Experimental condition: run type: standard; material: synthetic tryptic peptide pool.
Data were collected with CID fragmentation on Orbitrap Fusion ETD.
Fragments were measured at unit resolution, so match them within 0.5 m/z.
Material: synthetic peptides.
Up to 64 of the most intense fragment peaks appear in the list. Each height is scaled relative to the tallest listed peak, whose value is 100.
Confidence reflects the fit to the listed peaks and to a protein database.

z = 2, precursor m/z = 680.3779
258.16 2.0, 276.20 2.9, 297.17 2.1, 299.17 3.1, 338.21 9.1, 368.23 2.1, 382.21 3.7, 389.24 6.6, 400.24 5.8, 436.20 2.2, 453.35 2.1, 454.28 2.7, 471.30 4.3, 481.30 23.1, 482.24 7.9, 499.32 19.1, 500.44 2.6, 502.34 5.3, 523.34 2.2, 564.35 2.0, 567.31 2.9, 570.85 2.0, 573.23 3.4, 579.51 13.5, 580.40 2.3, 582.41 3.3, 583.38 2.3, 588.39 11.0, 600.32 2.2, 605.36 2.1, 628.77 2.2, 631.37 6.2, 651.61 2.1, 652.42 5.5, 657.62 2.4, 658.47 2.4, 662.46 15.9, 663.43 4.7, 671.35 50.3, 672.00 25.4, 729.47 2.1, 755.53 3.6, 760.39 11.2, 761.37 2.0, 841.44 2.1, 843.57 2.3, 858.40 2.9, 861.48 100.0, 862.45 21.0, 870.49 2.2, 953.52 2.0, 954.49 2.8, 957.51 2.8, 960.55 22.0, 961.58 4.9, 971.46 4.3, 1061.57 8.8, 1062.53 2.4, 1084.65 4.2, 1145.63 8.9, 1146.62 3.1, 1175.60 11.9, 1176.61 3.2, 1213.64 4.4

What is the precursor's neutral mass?
Neutral mass: 1358.741 Da; formula: (m/z − 1.00728) × 2.

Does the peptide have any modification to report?
None.

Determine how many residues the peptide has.
It has 12 residues.

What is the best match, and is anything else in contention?
LANTVTEEILEK
Probability correct: 99%

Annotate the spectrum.
276.20,y2
389.24,y3
502.34,y4
631.37,y5
760.39,y6
861.48,y7
960.55,y8
1061.57,y9
1175.60,y10
588.39,y10 2+
299.17,b3
400.24,b4
499.32,b5
600.32,b6
729.47,b7
858.40,b8
971.46,b9
1084.65,b10
1213.64,b11
258.16,y2-H2O
579.51,y10-H2O 2+
382.21,b4-H2O
481.30,b5-H2O
582.41,b6-H2O
841.44,b8-NH3
953.52,b9-H2O
954.49,b9-NH3
471.30,a5
671.35,p-H2O 2+
500.44,b5 13C
761.37,y6 13C
862.45,y7 13C
961.58,y8 13C
1062.53,y9 13C
1176.61,y10 13C